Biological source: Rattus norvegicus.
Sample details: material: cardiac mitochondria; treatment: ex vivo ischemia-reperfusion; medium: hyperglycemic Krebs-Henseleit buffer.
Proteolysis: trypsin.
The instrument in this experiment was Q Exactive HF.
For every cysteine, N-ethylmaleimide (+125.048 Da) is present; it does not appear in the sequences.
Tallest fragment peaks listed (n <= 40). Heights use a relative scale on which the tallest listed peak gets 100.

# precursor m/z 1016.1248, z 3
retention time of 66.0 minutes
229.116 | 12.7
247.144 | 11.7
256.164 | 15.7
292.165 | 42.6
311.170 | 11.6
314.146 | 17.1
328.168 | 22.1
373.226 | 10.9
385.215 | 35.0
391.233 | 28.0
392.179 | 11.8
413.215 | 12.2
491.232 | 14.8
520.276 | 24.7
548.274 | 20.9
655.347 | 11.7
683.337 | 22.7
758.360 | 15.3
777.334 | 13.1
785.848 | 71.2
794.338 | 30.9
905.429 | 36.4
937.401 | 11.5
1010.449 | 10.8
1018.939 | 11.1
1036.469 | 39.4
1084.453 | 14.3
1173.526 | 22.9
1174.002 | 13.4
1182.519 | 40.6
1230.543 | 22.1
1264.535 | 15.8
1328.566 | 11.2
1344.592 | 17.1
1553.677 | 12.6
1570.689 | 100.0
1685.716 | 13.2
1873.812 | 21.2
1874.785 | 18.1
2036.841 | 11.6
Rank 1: YKVEYPVMYSTDPENGHMFNCIQR, probability 0.99
Mods: only the fixed ones; Molecular formula: C135H196N34O41S3; Calculated mass: 3045.3459 Da; Bonds covered: 14 of 23; Protein match: Microsomal glutathione S-transferase 3 (Mgst3, D4ADS4); Residues: 105-128; Taxon: Rattus norvegicus
Fragment matches:
229.116: internal-VE
292.165: b2
314.146: y4-NH3^2
328.168: internal-PVM
373.226: b3-H2O
391.233: b3
392.179: internal-VEY
491.232: internal-YPVM
520.276: b4
655.347: a5
683.337: b5
758.360: y5
777.334: y12-NH3^2
785.848: y12^2
905.429: y6
1010.449: parent-NH3^3
1018.939: y16^2
1036.469: y7
1084.453: y17^2
1173.526: y8
1174.002: y19-NH3^2
1182.519: y19^2
1230.543: y9
1328.566: y21^2
1344.592: y10
1570.689: y12
1685.716: y13
2036.841: y16